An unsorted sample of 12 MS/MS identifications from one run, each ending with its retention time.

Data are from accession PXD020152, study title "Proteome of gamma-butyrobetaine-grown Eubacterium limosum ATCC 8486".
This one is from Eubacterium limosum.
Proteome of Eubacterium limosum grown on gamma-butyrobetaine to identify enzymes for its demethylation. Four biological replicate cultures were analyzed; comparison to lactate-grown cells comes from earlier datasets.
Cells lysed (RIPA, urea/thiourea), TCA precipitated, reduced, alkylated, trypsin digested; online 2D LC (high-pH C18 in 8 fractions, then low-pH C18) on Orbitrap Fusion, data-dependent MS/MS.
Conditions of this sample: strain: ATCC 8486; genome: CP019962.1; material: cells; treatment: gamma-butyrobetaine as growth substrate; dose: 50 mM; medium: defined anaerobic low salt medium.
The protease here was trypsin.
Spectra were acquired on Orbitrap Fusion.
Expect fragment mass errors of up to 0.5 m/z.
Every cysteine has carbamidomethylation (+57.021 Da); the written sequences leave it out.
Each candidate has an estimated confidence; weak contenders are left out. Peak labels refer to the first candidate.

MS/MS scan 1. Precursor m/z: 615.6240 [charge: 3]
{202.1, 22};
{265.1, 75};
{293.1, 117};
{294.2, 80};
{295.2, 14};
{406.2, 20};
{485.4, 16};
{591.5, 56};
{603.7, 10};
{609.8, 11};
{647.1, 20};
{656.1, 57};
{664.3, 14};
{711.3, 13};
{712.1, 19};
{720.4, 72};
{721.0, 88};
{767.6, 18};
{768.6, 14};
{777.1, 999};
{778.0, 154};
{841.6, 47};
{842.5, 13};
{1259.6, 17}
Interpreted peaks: 591.5 y10++; 656.1 y11++; 720.4 y12++; 777.1 y13++; 293.1 b2; 406.2 b3; 664.3 b5; 265.1 a2
Best candidate: YELEEPDFLGDKDFK (99%)
Elution time: 31.0 minutes

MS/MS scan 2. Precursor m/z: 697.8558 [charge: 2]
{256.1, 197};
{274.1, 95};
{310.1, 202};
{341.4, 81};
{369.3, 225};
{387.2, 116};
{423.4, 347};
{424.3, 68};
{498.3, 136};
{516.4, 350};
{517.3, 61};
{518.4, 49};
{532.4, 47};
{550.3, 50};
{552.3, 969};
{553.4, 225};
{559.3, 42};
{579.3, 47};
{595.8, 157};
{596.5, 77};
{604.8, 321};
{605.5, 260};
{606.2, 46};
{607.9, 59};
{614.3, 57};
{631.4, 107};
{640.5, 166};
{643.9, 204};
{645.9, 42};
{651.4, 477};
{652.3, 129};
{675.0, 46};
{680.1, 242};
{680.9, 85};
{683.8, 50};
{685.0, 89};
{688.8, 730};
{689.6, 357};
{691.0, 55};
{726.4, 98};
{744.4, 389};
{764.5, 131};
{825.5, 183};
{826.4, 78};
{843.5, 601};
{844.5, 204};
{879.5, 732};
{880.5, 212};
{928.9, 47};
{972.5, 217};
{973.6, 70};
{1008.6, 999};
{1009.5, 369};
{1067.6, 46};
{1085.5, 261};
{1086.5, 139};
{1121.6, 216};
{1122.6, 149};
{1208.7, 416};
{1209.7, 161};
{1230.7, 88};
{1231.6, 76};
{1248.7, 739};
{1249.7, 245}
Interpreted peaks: 310.1 y2; 423.4 y3; 552.3 y4; 651.4 y5; 764.5 y6; 879.5 y7; 1008.6 y8; 1121.6 y9; 1208.7 y10; 604.8 y10++; 640.5 y11++; 274.1 b3; 387.2 b4; 516.4 b5; 631.4 b6; 744.4 b7; 843.5 b8; 972.5 b9; 1085.5 b10; 1248.7 b11; 256.1 b3-H2O; 369.3 b4-H2O; 498.3 b5-H2O; 726.4 b7-H2O; 825.5 b8-H2O; 1067.6 b10-H2O; 1230.7 b11-H2O; 688.8 prec-H2O++; 424.3 y3 isotope; 517.3 b5 isotope; 553.4 y4 isotope; 652.3 y5 isotope; 844.5 b8 isotope; 880.5 y7 isotope; 973.6 b9 isotope; 1009.5 y8 isotope; 1086.5 b10 isotope; 1122.6 y9 isotope; 1209.7 y10 isotope; 1249.7 b11 isotope
Best candidate: DASLEDIVELYK (99%)
Elution time: 35.3 minutes

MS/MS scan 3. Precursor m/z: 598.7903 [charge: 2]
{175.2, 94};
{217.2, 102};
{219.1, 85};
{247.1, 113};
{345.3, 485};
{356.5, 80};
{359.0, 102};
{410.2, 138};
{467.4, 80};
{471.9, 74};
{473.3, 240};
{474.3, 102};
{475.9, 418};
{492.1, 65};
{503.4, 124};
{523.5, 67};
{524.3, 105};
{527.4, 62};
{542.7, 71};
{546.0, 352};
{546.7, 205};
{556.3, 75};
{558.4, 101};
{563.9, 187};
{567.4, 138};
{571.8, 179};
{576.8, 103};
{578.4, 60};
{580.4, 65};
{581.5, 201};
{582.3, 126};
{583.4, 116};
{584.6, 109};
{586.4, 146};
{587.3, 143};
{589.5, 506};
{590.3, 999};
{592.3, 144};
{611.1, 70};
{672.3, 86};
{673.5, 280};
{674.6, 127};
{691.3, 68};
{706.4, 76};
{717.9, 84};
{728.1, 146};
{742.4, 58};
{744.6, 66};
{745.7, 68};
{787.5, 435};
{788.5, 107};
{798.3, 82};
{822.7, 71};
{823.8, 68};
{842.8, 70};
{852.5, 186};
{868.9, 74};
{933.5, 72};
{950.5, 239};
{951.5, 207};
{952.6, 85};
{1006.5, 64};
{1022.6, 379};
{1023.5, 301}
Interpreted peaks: 175.2 y1; 345.3 y3; 473.3 y4; 586.4 y5; 673.5 y6; 787.5 y7; 950.5 y8; 475.9 y8++; 247.1 b2; 410.2 b3; 524.3 b4; 852.5 b7; 1022.6 b9; 933.5 y8-NH3; 706.4 b6-H2O; 219.1 a2; 589.5 prec-H2O++; 474.3 y4 isotope; 674.6 y6 isotope; 788.5 y7 isotope; 1023.5 b9 isotope
Best candidate: DMYNSLQGIR (99%)
Elution time: 28.2 minutes

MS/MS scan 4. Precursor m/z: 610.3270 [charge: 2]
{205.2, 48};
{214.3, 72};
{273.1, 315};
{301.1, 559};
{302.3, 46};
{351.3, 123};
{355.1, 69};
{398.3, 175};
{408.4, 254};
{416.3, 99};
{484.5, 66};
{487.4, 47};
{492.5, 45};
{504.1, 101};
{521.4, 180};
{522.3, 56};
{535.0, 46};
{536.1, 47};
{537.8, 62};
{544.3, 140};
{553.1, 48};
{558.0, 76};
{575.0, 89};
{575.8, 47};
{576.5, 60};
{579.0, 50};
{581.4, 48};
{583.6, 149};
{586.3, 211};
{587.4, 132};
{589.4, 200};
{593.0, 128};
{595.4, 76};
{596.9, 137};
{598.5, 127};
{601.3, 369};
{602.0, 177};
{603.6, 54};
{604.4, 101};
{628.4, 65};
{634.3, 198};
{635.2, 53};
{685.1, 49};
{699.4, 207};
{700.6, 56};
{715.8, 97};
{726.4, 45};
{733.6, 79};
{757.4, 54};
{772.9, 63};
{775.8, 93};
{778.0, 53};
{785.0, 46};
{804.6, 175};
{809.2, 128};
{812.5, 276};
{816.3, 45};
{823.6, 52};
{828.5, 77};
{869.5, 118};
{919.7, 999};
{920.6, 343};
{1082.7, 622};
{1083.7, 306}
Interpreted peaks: 351.3 y3; 408.4 y4; 521.4 y5; 634.3 y6; 733.6 y7; 804.6 y8; 919.7 y9; 1082.7 y10; 301.1 b2; 416.3 b3; 487.4 b4; 586.3 b5; 699.4 b6; 812.5 b7; 869.5 b8; 398.3 b3-H2O; 273.1 a2; 601.3 prec-H2O++; 522.3 y5 isotope; 635.2 y6 isotope; 700.6 b6 isotope; 920.6 y9 isotope; 1083.7 y10 isotope
Best candidate: HYDAVIIGFGK (99%)
Elution time: 28.4 minutes

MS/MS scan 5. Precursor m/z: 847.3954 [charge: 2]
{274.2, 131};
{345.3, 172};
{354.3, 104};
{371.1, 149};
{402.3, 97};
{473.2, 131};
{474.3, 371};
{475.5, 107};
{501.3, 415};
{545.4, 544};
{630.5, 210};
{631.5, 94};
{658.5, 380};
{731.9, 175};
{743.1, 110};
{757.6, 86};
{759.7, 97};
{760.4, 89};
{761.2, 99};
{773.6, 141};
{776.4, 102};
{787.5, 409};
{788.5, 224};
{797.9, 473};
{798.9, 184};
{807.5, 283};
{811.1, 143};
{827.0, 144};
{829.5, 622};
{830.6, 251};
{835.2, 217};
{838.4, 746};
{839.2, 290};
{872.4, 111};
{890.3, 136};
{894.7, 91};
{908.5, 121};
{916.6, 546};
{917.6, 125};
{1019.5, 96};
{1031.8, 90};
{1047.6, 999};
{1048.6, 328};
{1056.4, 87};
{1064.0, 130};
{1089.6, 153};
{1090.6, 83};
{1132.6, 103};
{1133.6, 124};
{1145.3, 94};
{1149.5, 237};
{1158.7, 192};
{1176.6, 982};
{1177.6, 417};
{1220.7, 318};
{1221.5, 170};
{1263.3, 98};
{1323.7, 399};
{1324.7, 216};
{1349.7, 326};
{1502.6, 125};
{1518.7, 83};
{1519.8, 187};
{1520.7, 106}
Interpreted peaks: 274.2 y2; 345.3 y3; 474.3 y4; 545.4 y5; 658.5 y6; 787.5 y7; 916.6 y8; 1047.6 y9; 1176.6 y10; 1323.7 y11; 1149.5 b11; 1220.7 b12; 1349.7 b13; 1519.8 b15; 354.3 b5-NH3; 501.3 b6-NH3; 630.5 b7-NH3; 760.4 b8-H2O; 1019.5 b10-NH3; 1132.6 b11-NH3; 838.4 prec-H2O++; 475.5 y4 isotope; 631.5 b7-NH3 isotope; 788.5 y7 isotope; 917.6 y8 isotope; 1048.6 y9 isotope; 1177.6 y10 isotope; 1221.5 b12 isotope; 1324.7 y11 isotope; 1520.7 b15 isotope
Best candidate: AGAGNFEMEELAEAVR (99%)
Elution time: 32.9 minutes

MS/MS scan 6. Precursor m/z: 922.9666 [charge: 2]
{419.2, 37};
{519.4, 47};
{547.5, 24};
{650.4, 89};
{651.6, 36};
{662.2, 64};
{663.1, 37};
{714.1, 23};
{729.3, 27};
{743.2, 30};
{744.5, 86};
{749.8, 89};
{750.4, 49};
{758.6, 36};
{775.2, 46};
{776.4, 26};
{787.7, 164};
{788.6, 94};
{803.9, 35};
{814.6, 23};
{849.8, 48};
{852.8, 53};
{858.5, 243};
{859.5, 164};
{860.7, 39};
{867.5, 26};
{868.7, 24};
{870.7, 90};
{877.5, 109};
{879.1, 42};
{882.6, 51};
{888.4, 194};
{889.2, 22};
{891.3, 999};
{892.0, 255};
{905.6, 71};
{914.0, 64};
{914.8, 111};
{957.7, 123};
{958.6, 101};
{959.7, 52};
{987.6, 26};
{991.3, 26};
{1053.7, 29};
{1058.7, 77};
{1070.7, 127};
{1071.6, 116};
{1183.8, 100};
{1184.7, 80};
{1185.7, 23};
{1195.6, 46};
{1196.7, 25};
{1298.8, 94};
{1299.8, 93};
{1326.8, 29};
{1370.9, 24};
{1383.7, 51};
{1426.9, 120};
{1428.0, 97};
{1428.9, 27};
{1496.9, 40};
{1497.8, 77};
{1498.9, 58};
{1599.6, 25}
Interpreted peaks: 650.4 y6; 787.7 y7; 858.5 y8; 957.7 y9; 1070.7 y10; 1183.8 y11; 1298.8 y12; 1426.9 y14; 714.1 y14++; 749.8 y15++; 419.2 b4; 547.5 b6; 662.2 b7; 888.4 b9; 987.6 b10; 1058.7 b11; 1195.6 b12; 1326.8 b13; 1383.7 b14; 1496.9 b15; 1053.7 y10-NH3; 651.6 y6 isotope; 663.1 b7 isotope; 788.6 y7 isotope; 859.5 y8 isotope; 1184.7 y11 isotope; 1196.7 b12 isotope; 1299.8 y12 isotope; 1428.0 y14 isotope
Best candidate: M(ox)AEAGADILVAHMGLTTK (99%)
Elution time: 30.1 minutes

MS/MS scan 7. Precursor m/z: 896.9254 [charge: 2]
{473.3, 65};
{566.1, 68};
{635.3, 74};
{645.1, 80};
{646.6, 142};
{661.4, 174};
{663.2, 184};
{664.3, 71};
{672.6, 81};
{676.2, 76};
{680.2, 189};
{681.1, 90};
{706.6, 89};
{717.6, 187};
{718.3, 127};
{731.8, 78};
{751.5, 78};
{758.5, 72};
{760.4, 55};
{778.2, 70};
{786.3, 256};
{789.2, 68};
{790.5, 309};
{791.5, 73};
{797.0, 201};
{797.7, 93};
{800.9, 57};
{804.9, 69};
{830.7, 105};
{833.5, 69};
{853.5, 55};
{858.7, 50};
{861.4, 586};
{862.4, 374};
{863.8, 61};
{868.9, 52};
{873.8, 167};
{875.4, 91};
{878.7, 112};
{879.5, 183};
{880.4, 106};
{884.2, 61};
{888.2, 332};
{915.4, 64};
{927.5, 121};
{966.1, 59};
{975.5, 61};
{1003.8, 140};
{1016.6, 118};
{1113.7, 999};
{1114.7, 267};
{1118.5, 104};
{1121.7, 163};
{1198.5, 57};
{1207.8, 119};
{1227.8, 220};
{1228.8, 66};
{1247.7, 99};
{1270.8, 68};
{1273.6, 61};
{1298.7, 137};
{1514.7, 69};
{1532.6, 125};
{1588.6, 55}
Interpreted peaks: 790.5 y7; 1016.6 y9; 1113.7 y10; 1227.8 y11; 1298.7 y12; 797.0 y14++; 861.4 y15++; 1118.5 b10; 1247.7 b11; 663.2 b6-NH3; 760.4 b7-NH3; 1514.7 b14-NH3; 888.2 prec-H2O++; 664.3 b6-NH3 isotope; 791.5 y7 isotope; 1114.7 y10 isotope; 1228.8 y11 isotope
Best candidate: AEMYANPLLDENAVDK (99%)
Elution time: 30.4 minutes

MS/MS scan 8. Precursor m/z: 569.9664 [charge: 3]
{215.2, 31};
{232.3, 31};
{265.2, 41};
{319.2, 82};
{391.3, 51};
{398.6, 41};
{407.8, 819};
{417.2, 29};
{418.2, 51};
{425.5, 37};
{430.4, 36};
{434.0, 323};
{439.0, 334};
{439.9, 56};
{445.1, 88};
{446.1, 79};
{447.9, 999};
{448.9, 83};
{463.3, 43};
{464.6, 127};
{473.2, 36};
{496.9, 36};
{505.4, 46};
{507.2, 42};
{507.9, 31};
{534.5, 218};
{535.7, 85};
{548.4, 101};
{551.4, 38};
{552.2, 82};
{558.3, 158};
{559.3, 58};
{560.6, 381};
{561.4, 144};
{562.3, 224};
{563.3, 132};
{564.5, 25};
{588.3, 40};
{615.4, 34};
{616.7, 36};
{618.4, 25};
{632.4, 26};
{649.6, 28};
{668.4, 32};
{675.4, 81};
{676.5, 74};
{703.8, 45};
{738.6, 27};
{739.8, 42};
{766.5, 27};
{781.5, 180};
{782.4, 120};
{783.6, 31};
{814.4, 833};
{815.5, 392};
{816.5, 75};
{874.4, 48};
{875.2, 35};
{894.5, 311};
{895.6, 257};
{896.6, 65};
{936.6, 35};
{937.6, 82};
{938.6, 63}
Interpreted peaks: 473.2 y4; 588.3 y5; 814.4 y7; 407.8 y7++; 464.6 y8++; 738.6 y13++; 668.4 b6; 781.5 b7; 391.3 b7++; 894.5 b8; 447.9 b8++; 560.6 b10++; 618.4 b11++; 215.2 b2-H2O; 439.0 b8-H2O++; 552.2 b10-H2O++ or b10-NH3++; 815.5 y7 isotope
Best candidate: TMAHVQILPEDGIQR (99%)
Elution time: 27.3 minutes

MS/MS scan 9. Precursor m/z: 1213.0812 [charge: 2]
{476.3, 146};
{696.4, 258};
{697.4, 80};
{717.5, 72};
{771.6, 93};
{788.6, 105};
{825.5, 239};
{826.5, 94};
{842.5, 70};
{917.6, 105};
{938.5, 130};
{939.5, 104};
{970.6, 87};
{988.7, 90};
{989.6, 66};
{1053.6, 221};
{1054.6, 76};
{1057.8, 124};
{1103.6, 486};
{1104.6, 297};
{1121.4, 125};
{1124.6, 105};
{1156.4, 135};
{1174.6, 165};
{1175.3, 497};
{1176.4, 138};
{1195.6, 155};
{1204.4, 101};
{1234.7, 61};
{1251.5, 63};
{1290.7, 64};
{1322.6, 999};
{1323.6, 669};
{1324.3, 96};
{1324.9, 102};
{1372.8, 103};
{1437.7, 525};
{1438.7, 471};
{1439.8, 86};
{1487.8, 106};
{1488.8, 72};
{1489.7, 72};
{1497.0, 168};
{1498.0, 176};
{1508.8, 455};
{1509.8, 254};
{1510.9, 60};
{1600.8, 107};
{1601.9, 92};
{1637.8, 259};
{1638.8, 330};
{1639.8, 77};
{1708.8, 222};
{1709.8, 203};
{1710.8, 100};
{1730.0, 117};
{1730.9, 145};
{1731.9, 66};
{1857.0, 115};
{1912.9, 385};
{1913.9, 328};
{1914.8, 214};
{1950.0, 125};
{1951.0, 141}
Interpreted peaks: 476.3 y4; 696.4 y6; 825.5 y7; 938.5 y8; 1053.6 y9; 1124.6 y10; 1322.6 y12; 1437.7 y13; 1508.8 y14; 1637.8 y15; 1708.8 y16; 1912.9 y18; 1121.4 y21++; 717.5 b7; 788.6 b8; 917.6 b9; 988.7 b10; 1103.6 b11; 1372.8 b14; 1487.8 b15; 1600.8 b16; 1730.0 b17; 1950.0 b19; 771.6 b8-NH3; 970.6 b10-H2O; 1204.4 prec-H2O++; 697.4 y6 isotope; 826.5 y7 isotope; 989.6 b10 isotope; 1054.6 y9 isotope; 1104.6 b11 isotope; 1323.6 y12 isotope; 1438.7 y13 isotope; 1488.8 b15 isotope; 1509.8 y14 isotope; 1601.9 b16 isotope; 1709.8 y16 isotope; 1730.9 b17 isotope; 1913.9 y18 isotope; 1951.0 b19 isotope
Best candidate: LAQSIGFAEADPTADIEGYDVSR (99%)
Elution time: 32.4 minutes

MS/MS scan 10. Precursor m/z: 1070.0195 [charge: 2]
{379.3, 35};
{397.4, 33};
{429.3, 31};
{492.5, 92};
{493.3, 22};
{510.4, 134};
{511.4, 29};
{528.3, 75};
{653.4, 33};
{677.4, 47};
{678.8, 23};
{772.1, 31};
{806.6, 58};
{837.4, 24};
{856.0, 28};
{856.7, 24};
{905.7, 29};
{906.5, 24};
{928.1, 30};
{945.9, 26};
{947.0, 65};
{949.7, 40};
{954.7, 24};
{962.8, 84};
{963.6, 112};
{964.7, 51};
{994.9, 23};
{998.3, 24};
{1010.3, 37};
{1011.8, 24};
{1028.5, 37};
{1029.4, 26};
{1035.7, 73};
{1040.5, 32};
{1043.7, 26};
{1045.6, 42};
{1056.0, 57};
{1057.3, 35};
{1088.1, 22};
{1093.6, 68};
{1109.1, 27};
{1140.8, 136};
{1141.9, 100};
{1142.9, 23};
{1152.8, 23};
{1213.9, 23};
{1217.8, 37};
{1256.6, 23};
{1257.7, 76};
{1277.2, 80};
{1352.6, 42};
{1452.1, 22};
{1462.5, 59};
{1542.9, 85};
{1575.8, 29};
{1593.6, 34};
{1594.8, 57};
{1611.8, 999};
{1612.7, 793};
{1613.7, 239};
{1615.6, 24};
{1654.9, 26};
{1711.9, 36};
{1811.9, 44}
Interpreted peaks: 677.4 y6; 1093.6 y10; 1256.6 y11; 1611.8 y14; 806.6 y14++; 856.0 y15++; 1811.9 y16; 962.8 y17++; 429.3 b4; 1594.8 y14-NH3; 510.4 b5-H2O; 1575.8 b14-H2O; 1612.7 y14 isotope
Best candidate: LTITVPEEYMGDIMGDLNK (99%)
Elution time: 38.5 minutes

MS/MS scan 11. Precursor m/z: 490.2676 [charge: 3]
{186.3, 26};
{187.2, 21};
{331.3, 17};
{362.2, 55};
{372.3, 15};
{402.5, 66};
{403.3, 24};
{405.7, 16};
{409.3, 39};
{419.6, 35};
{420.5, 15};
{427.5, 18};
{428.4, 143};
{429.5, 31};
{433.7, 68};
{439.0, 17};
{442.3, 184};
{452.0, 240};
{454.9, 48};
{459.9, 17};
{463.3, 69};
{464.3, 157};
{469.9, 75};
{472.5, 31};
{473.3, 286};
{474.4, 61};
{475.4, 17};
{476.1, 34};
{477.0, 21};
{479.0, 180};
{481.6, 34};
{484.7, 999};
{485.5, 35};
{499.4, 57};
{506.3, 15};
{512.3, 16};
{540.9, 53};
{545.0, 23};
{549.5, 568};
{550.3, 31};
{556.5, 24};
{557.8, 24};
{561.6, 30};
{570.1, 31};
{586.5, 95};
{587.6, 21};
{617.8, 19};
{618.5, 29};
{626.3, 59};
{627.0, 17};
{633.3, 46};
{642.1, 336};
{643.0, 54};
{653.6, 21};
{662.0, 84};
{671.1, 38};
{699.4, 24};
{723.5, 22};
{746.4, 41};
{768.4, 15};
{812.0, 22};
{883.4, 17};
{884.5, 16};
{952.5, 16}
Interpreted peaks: 402.5 y4; 473.3 y5; 586.5 y6; 723.5 y7; 549.5 y10++; 642.1 y12++; 428.4 y12+++; 746.4 b7; 442.3 b8++; 570.1 b11++; 626.3 b12++; 662.0 b13++; 484.7 prec-H2O+++; 403.3 y4 isotope; 474.4 y5 isotope; 587.6 y6 isotope
Best candidate: DAGKPYNHLAALAK (99%)
Elution time: 23.9 minutes

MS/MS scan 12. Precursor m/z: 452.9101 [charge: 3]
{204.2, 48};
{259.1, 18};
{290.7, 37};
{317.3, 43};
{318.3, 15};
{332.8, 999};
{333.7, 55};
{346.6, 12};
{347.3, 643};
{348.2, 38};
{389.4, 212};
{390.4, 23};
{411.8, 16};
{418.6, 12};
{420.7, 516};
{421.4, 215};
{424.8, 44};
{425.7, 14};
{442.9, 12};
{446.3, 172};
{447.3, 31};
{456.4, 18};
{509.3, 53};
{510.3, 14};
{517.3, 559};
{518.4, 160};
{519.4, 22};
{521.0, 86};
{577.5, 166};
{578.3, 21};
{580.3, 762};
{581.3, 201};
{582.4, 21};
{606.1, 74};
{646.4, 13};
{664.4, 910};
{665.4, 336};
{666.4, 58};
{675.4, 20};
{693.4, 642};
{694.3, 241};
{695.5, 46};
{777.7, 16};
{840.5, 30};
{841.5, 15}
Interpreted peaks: 204.2 y2; 317.3 y3; 446.3 y4; 517.3 y5; 664.4 y6; 332.8 y6++; 389.4 y7++; 424.8 y8++; 509.3 b4; 580.3 b5; 290.7 b5++; 693.4 b6; 347.3 b6++; 840.5 b7; 420.7 b7++; 521.0 b9++; 577.5 b10++; 606.1 b11++; 447.3 y4 isotope; 510.3 b4 isotope; 518.4 y5 isotope; 581.3 b5 isotope; 665.4 y6 isotope; 694.3 b6 isotope; 841.5 b7 isotope
Best candidate: HELEALFAELGK (99%)
Elution time: 32.8 minutes